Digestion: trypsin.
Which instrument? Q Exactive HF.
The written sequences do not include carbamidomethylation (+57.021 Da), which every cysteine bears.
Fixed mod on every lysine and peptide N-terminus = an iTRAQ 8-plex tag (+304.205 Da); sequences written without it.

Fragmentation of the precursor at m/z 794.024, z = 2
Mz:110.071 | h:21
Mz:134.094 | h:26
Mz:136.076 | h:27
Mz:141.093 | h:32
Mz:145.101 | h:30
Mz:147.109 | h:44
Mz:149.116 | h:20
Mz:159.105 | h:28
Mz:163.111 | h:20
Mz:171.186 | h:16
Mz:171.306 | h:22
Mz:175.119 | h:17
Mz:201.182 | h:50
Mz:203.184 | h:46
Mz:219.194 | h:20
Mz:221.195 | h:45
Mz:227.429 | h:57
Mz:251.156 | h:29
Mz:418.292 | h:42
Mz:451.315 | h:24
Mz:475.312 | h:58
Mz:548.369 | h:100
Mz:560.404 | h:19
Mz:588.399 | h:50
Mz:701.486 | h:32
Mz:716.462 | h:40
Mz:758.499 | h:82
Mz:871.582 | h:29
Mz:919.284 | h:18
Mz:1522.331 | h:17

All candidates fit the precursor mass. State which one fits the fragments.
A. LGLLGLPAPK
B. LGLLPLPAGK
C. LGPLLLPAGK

Selected: A, LGLLGLPAPK. Number of matched b and y ions: 9 for A, 5 for B and 3 for C.

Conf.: 99%
Fragment ions: b1 at 418.29, y1 at 451.32, b2 at 475.31, y2 at 548.37, a3 at 560.40, b3 at 588.40, b4 at 701.49, y4 at 716.46, b5 at 758.50, b6 at 871.58